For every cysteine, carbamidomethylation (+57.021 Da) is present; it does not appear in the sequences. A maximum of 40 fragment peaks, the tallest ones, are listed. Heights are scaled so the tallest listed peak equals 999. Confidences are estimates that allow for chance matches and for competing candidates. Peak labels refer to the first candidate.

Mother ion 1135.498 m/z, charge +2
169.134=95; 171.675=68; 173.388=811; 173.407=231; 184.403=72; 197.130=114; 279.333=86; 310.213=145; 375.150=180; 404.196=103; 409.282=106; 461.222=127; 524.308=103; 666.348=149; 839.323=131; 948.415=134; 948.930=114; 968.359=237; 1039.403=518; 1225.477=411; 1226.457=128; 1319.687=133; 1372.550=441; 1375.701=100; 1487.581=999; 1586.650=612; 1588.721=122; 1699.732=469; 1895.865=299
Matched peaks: 1487.581 y11; 1586.650 y12; 1039.403 y8; 1699.732 y13; 1372.550 y10; 1225.477 y9; 1895.865 y15; 968.359 y7; 375.150 b4; 666.348 b7-H2O; 310.213 PVL internal; 948.415 y15++; 839.323 y6; 461.222 y4; 197.130 PV internal; 409.282 PVLV internal; 524.308 PVLVD internal; 404.196 y3; 169.134 PV-CO internal
Rank 1: ASDTPVLVDFWAEW[+31.9898]CGPCK
P(correct): 90%
Formula: C101H144N24O32S2; Calculated mass: 2268.9820 Da; Share of listed intensity explained: 74%; Bond coverage: 11 of 18; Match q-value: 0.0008; Protein match: Thioredoxin (trxA2, A0A0D8FT52); Protein's organism: Ferrimicrobium acidiphilum; Observed mass: 2268.981 Da; Stretches of unproven order: A1-T4, P5-V6, W14-C15, P17-K19

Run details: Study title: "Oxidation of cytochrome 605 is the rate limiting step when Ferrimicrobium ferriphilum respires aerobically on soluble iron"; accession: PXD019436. Sample: Ferrimicrobium acidiphilum DSM 19497. The sample: run type: fraction series; strain: DSM 19497; material: cells; fraction: basic reverse phase fraction 02. Peptides were produced with trypsin as the protease. Acquired on Orbitrap Fusion with HCD.